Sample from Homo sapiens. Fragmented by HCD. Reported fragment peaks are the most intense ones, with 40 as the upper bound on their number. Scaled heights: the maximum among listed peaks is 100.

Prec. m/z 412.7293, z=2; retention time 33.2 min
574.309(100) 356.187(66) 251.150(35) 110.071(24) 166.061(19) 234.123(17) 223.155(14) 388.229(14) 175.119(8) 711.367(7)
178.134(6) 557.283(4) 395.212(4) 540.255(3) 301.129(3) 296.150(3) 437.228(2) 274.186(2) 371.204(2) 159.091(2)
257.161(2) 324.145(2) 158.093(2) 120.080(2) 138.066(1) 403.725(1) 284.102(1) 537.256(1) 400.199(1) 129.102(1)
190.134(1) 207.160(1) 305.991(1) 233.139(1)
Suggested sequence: LHWNVR
How sure: firm, 99%
Mods: none
Elemental formula: C38H57N13O8
Precursor error: -1.5 ppm
Residues whose order the peaks leave open: none
Fragment annotation:
110.071: immonium H
158.093: y1-NH3
159.091: immonium W
175.119: y1
223.155: a2
233.139: b2-H2O
251.150: b2
257.161: y2-NH3
274.186: y2
296.150: int(HW-CO)
301.129: int(WN)
324.145: int(HW)
356.187: y5++
371.204: y3-NH3
388.229: y3
400.199: int(WNV)
403.725: precursor-H2O++
437.228: b3
537.256: int(HWNV)
557.283: y4-NH3
574.309: y4
711.367: y5